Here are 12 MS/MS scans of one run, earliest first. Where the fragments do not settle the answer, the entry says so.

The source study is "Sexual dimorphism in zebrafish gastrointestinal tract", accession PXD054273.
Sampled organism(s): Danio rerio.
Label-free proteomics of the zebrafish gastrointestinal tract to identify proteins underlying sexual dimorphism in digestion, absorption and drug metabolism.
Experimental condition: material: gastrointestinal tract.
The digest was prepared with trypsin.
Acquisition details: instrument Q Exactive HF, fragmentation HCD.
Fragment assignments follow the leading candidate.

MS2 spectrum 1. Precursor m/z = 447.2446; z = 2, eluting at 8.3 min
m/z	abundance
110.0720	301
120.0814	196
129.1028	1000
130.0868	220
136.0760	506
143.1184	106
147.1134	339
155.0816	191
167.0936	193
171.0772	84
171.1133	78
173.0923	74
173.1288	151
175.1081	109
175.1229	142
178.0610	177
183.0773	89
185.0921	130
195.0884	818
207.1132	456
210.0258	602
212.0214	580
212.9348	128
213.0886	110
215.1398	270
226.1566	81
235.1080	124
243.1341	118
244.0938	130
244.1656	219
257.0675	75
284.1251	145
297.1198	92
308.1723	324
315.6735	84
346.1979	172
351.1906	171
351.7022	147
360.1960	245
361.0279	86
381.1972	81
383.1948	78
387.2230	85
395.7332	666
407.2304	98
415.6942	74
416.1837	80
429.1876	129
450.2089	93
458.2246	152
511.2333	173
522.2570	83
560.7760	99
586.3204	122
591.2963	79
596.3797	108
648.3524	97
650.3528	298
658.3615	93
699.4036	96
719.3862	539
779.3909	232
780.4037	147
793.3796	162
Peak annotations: 147.1134 y1 +K, 244.1656 y2 +P, 407.2304 y3 +Y, 522.2570 y4 +D, 650.3528 y5 +K, 779.3909 y6 +E, 243.1341 b2 +LE, 129.1028 y1-H2O, 130.0868 y1-NH3, 226.1566 y2-H2O, 381.1972 y6-H2O²⁺, 215.1398 a2, 136.0760 immonium Y
Sequences that fit:
- LEKDYPK as its M+1 isotope | confident, 99%
Calculated mass: 891.4702 Da

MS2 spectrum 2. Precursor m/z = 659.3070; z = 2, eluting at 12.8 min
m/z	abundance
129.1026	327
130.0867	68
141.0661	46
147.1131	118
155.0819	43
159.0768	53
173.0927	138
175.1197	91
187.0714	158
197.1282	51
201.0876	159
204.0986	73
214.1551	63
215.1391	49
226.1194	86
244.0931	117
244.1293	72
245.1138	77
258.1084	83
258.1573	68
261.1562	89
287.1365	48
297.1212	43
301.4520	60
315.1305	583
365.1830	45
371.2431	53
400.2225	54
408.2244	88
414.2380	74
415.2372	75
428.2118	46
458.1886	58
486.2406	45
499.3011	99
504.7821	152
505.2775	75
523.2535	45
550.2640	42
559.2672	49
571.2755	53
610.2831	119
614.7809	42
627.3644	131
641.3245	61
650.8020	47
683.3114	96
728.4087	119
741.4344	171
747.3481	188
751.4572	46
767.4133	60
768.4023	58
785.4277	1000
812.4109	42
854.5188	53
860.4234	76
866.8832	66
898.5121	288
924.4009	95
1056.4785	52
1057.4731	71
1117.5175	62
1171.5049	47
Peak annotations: 147.1131 y1 +K, 261.1562 y2 +N, 408.2244 y3 +F, 523.2535 y4 +S[Formyl], 610.2831 y5 +S, 747.3481 y6 +H, 860.4234 y7 +I, 1117.5175 y9 +EQ, 559.2672 y9²⁺, 201.0876 b2 +AE, 458.1886 b4 +EQ, 571.2755 b5 +I, 1057.4731 b9, 1171.5049 b10 +N, 129.1026 y1-H2O, 130.0867 y1-NH3, 244.1293 y2-NH3, 486.2406 y8-NH3²⁺, 550.2640 y9-H2O²⁺, 614.7809 y10-H2O²⁺, 173.0927 a2, 650.8020 p-NH3²⁺
Sequences that fit:
- AEEQIHSS[Formyl]FNK | leaning, 80%
- AEEQIHS[Formyl]SFNK | doubtful, 10%
Positional isomers that this scan does not fully resolve.

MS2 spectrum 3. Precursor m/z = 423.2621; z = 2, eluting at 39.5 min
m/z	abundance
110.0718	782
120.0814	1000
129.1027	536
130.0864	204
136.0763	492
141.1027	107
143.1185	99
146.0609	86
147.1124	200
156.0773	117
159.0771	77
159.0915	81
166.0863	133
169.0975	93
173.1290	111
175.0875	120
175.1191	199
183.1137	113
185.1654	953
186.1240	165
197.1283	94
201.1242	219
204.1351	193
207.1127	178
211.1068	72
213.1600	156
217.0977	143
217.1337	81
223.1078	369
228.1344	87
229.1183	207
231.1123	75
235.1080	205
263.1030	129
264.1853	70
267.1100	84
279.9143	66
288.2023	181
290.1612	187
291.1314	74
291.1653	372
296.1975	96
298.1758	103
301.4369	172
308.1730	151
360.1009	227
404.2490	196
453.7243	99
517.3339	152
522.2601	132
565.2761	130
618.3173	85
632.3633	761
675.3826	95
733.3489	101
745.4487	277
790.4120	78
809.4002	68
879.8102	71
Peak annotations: 147.1124 y1 +K, 204.1351 y2 +G, 291.1653 y3 +S, 404.2490 y4 +L, 517.3339 y5 +I, 632.3633 y6 +D, 745.4487 y7 +I, 213.1600 b2 +VI, 129.1027 y1-H2O, 130.0864 y1-NH3, 186.1240 y2-H2O, 308.1730 y6-NH3²⁺, 185.1654 a2
Sequences that fit:
- VIDILSGK as its M+1 isotope | confident, 99%
Calculated mass: 843.5066 Da

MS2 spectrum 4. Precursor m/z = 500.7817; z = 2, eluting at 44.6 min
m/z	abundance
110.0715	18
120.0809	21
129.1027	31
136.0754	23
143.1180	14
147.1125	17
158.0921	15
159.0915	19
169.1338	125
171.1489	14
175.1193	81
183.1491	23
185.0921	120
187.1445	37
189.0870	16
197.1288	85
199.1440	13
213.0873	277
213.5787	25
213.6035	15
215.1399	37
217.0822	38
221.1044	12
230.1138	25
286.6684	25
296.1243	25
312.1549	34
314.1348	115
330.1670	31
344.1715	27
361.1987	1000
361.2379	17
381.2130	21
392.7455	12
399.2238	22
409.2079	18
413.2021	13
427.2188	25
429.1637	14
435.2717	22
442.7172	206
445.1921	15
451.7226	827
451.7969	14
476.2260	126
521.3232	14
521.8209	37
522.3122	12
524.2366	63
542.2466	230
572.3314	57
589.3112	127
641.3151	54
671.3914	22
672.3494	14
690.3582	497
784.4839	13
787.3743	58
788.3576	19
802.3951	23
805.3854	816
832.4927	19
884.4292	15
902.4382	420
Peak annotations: 175.1193 y1 +R, 435.2717 y3 +FI, 572.3314 y4 +H, 286.6684 y4²⁺, 784.4839 y6 +LV, 392.7455 y6²⁺, 217.0822 b2 +TD, 330.1670 b3 +L, 158.0921 y1-NH3, 312.1549 b3-H2O, 189.0870 a2, 110.0715 immonium H, 120.0809 immonium F
Sequences that fit:
- TDLVHFIR | leaning, 65%

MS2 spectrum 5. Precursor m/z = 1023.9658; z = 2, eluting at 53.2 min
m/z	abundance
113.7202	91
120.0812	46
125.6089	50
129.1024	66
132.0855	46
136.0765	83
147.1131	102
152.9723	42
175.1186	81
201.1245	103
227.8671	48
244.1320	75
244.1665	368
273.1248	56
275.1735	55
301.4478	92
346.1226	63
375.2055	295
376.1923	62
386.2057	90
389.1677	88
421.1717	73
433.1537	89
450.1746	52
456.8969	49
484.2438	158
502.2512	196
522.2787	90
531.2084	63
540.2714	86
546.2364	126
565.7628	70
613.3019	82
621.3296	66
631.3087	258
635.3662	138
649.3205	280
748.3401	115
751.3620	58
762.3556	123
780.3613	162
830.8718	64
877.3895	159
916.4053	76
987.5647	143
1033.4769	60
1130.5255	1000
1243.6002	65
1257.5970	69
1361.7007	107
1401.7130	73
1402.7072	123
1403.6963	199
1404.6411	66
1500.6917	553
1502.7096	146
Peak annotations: 175.1186 y1 +R, 450.1746 y3 +C[Carbamidomethyl]D, 748.3401 y6 +GQL, 877.3895 y7 +E, 1033.4769 y9 +GV, 1130.5255 y10 +P, 565.7628 y10²⁺, 1243.6002 y11 +L, 1500.6917 y13 +PC[Carbamidomethyl], 830.8718 y14²⁺ +C[Carbamidomethyl], 201.1245 b2 +IS, 386.2057 b4 +GQ, 546.2364 b5 +C[Carbamidomethyl], 916.4053 b8 +PC[Carbamidomethyl]L, 273.1248 y2-NH3, 433.1537 y3-NH3, 613.3019 y11-H2O²⁺, 531.2084 int(C[Carbamidomethyl]PC[Carbamidomethyl]L)
Sequences that fit:
- ISGQC[Carbamidomethyl]PC[Carbamidomethyl]LPGVEGQLC[Carbamidomethyl]DR as its M+1 isotope | confident, 99%
Calculated mass: 2044.9129 Da

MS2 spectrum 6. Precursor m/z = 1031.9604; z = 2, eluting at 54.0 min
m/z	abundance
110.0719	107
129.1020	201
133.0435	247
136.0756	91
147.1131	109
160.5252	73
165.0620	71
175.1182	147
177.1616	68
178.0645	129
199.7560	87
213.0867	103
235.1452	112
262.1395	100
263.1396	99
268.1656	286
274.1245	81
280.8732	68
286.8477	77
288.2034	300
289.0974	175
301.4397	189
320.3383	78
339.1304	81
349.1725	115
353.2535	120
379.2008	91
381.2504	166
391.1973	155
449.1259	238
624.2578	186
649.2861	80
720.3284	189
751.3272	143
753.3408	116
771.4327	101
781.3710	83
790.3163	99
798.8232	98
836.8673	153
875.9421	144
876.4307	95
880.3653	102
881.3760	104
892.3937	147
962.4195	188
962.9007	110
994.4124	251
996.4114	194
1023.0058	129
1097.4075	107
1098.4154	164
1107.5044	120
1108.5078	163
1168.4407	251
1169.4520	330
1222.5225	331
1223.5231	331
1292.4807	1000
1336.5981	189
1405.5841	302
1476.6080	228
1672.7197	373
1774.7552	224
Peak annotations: 175.1182 y1 +R, 624.2578 y5, 881.3760 y8 +AAD, 1098.4154 y10 +GC[Carbamidomethyl], 1292.4807 y12 +PN[Ammonia-loss], 1405.5841 y13 +L, 1476.6080 y14 +A, 1672.7197 y16 +PV, 836.8673 y16²⁺, 263.1396 b2 +YV, 391.1973 b3 +Q, 771.4327 b7, 892.3937 y17-NH3²⁺, 235.1452 a2, 268.1656 int(PVA), 289.0974 int(GC[Carbamidomethyl]A), 379.2008 int(ALPN[Ammonia-loss]), 381.2504 int(PVAL), 133.0435 immonium C(cam), 136.0756 immonium Y
Sequences that fit:
- YVQPVALPN[Ammonia-loss]GC[Carbamidomethyl]AADGTMC[Carbamidomethyl]R | leaning, 75%

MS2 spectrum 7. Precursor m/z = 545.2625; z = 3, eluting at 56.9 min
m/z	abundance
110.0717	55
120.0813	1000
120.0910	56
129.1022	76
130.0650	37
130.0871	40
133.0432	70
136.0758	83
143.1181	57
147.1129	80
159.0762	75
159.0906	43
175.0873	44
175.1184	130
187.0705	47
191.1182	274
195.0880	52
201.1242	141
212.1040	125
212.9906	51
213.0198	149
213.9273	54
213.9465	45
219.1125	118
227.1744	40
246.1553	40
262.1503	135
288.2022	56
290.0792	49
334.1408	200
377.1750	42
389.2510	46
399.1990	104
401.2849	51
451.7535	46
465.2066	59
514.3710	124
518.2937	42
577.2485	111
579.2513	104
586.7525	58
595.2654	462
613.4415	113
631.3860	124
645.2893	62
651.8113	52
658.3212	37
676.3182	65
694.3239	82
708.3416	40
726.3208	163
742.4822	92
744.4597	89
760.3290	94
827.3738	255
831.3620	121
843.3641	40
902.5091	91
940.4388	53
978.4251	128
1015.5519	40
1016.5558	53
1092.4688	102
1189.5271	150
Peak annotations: 175.1184 y1 +R, 262.1503 y2 +S, 377.1750 y3 +D, 579.2513 y4 +W[Oxidation], 726.3208 y5 +F, 827.3738 y6 +T, 940.4388 y7 +L, 195.0880 b2 +GH, 595.2654 b8, 694.3239 b9 +V, 577.2485 b8-H2O, 676.3182 b9-H2O, 159.0762 int(AS), 110.0717 immonium H, 120.0813 immonium F, 159.0906 immonium W
Sequences that fit:
- GHGAGGASVLTFW[Oxidation]DSR | fairly confident, 90%
Calculated mass: 1632.7645 Da
Precursor mass error: +0.7 ppm

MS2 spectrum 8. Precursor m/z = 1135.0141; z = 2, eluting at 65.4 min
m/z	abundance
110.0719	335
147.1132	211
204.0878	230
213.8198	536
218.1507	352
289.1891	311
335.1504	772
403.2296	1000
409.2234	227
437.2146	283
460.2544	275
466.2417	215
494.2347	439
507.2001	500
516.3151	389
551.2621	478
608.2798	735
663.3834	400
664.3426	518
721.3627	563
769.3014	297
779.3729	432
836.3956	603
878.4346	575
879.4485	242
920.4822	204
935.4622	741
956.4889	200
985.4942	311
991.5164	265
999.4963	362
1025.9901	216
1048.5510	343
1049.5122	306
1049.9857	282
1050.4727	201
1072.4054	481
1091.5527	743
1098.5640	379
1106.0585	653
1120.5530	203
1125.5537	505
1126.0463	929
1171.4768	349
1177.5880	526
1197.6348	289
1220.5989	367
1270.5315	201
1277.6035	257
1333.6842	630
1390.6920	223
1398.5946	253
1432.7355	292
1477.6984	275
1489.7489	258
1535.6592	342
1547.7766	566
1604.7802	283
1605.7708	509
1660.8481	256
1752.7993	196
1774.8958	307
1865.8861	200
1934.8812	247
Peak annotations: 335.1504 y2 +C[Carbamidomethyl]R, 507.2001 y4 +GD, 769.3014 y6 +FN[Deamidated], 1072.4054 y9 +STD, 1171.4768 y10 +V, 1270.5315 y11 +V, 1398.5946 y12 +Q, 1535.6592 y13 +H, 999.4963 b9, 1098.5640 b10 +V, 1197.6348 b11 +V, 1934.8812 b18, 110.0719 immonium H
Sequences that fit:
- GILGYTEHQVVSTDFN[Deamidated]GDC[Carbamidomethyl]R | fairly confident, 90%
Calculated mass: 2268.0117 Da
Precursor mass error: +0.9 ppm

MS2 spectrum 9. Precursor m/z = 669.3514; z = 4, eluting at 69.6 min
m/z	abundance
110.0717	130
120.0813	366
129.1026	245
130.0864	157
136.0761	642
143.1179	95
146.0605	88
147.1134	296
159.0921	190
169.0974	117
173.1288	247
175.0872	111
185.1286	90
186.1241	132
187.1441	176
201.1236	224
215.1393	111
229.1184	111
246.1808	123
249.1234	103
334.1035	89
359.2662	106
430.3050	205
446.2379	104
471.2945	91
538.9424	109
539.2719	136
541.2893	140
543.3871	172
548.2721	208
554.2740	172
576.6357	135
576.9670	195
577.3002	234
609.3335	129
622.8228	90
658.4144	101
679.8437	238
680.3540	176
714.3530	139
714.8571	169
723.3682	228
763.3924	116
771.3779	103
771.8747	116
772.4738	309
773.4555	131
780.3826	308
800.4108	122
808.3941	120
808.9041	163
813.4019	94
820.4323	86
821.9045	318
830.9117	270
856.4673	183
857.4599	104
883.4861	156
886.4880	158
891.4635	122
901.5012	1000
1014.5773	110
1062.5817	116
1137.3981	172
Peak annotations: 147.1134 y1 +K, 246.1808 y2 +V, 359.2662 y3 +L, 430.3050 y4 +A, 543.3871 y5 +I, 658.4144 y6 +D, 901.5012 y8 +EN, 1014.5773 y9 +I, 471.2945 b4, 856.4673 b7 +FTH, 541.2893 b9²⁺ +PQ, 622.8228 b10²⁺ +Y, 679.8437 b11²⁺ +N, 723.3682 b12²⁺ +S, 780.3826 b13²⁺ +N, 830.9117 b14²⁺ +T, 554.2740 b14³⁺, 129.1026 y1-H2O, 130.0864 y1-NH3, 883.4861 y8-H2O, 169.0974 b2-H2O, 714.3530 b12-H2O²⁺, 714.8571 b12-NH3²⁺, 771.3779 b13-H2O²⁺, 771.8747 b13-NH3²⁺, 821.9045 b14-H2O²⁺, 185.1286 int(IA), 187.1441 int(TI-CO), 201.1236 int(DI-CO), 215.1393 int(TI), 229.1184 int(DI), 249.1234 int(FT), 110.0717 immonium H, 120.0813 immonium F, 136.0761 immonium Y
Sequences that fit:
- VSK[Carbamidomethyl]VFTHPQYNSNTIENDIALVK | tentative, 50%
- [Carbamidomethyl]-VSKVFTHPQYNSNTIENDIALVK | doubtful, 15%
- VSKVFTH[Carbamidomethyl]PQYNSNTIENDIALVK | doubtful, 10%
Positional isomers that this scan does not fully resolve.

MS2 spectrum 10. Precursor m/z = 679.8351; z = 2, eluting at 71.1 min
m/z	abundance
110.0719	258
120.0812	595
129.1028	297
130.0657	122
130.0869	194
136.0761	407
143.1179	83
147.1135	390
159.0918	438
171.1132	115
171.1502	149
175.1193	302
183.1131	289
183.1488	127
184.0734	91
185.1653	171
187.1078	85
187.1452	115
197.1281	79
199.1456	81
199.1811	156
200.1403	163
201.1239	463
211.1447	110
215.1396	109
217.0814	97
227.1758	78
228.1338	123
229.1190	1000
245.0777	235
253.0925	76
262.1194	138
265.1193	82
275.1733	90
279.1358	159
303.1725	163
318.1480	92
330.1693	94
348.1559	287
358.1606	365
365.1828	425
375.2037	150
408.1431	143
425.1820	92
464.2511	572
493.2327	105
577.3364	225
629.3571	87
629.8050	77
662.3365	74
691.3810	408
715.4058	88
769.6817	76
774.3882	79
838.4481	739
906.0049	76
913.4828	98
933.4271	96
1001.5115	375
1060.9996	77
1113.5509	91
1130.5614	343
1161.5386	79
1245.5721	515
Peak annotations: 147.1135 y1 +K, 365.1828 y2 +W[Dioxidation], 464.2511 y3 +V, 577.3364 y4 +I, 691.3810 y5 +N, 838.4481 y6 +F, 1001.5115 y7 +Y, 1130.5614 y8 +E, 1245.5721 y9 +D, 229.1190 b2 +ID, 358.1606 b3 +E, 129.1028 y1-H2O, 130.0869 y1-NH3, 348.1559 y2-NH3, 201.1239 a2, 330.1693 a3, 200.1403 int(NI-CO), 217.0814 int(DE-CO), 228.1338 int(NI), 245.0777 int(DE), 262.1194 int(FN), 318.1480 int(VW[Dioxidation]), 375.2037 int(FNI), 408.1431 int(DEY), 425.1820 int(YFN), 120.0812 immonium F, 136.0761 immonium Y, 159.0918 immonium W
Sequences that fit:
- IDEYFNIVW[Dioxidation]K | fairly confident, 90%
Calculated mass: 1357.6554 Da
Precursor mass error: +0.2 ppm

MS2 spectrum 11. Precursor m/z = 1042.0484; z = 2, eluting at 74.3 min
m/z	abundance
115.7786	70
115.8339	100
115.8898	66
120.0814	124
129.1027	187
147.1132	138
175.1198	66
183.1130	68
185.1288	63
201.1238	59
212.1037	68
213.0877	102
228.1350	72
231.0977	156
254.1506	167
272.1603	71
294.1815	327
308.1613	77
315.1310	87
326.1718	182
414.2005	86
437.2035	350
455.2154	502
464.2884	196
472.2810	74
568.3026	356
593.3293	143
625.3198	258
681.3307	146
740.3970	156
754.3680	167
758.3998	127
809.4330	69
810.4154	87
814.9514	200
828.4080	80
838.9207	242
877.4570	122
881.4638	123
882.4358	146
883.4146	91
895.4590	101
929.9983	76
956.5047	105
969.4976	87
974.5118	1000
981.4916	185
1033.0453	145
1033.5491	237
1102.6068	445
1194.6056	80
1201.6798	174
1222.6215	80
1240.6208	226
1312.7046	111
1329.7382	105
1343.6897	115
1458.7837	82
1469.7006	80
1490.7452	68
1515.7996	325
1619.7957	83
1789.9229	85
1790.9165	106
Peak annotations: 147.1132 y1 +K, 294.1815 y2 +F, 464.2884 y4 +GI, 593.3293 y5 +E, 740.3970 y6 +F, 877.4570 y7 +H, 974.5118 y8 +P, 1102.6068 y9 +K, 1201.6798 y10 +V, 1329.7382 y11 +Q, 1458.7837 y12 +E, 1515.7996 y13 +G, 758.3998 y13²⁺, 814.9514 y14²⁺ +L, 929.9983 y16²⁺ +TE, 326.1718 b3 +E[Dehydrated]LT, 455.2154 b4 +E, 568.3026 b5 +L, 625.3198 b6 +G, 754.3680 b7 +E, 882.4358 b8 +Q, 981.4916 b9 +V, 1343.6897 b12 +KPH, 1490.7452 b13 +F, 1619.7957 b14 +E, 810.4154 b14²⁺, 838.9207 b15²⁺ +G, 1789.9229 b16 +I, 895.4590 b16²⁺, 129.1027 y1-H2O, 956.5047 y8-H2O, 1312.7046 y11-NH3, 308.1613 b3-H2O, 437.2035 b4-H2O, 1033.0453 p-H2O²⁺, 1033.5491 p-NH3²⁺, 213.0877 int(TE-H2O), 228.1350 int(QV), 231.0977 int(TE), 315.1310 int(GEQ), 414.2005 int(GEQV), 120.0814 immonium F, 1790.9165 b16 isotope
Sequences that fit:
- E[Dehydrated]LTELGEQVKPHFEGIFK | leaning, 75%
- ELT[Dehydrated]ELGEQVKPHFEGIFK | doubtful, 10%
Positional isomers that this scan does not fully resolve.

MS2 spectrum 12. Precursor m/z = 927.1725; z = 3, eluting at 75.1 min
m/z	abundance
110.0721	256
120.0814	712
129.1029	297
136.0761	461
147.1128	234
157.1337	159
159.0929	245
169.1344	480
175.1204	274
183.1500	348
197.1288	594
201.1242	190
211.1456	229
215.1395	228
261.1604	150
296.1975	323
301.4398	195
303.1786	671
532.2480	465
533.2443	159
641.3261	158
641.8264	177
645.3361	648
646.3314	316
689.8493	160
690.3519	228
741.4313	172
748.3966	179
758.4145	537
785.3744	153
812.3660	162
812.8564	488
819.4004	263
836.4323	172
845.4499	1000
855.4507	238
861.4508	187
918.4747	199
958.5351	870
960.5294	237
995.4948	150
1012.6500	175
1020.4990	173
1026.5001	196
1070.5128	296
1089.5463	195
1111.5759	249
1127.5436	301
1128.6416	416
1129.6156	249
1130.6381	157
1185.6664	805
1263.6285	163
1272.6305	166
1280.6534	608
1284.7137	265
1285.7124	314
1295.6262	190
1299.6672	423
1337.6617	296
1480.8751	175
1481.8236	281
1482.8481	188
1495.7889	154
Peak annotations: 175.1204 y1 +R, 303.1786 y2 +Q, 532.2480 y4 +ND, 645.3361 y5 +I, 758.4145 y6 +L, 845.4499 y7 +S, 958.5351 y8 +L, 1128.6416 y10 +GI, 1185.6664 y11 +G, 1284.7137 y12 +V, 1480.8751 y14 +PV, 197.1288 b2 +VP, 1111.5759 b11, 1299.6672 b13 +ST, 1495.7889 b15 +PV, 169.1344 a2, 183.1500 int(PI-CO), 201.1242 int(LS), 211.1456 int(PI), 296.1975 int(PVV), 159.0929 immonium W, 1285.7124 y12 isotope
Sequences that fit:
- VPIPW[Oxidation]VSGTSASTPVVGGILSLINDQR | tentative, 45%
- VPIP[Oxidation]WVSGTSASTPVVGGILSLINDQR | doubtful, 20%
Positional isomers that this scan does not fully resolve.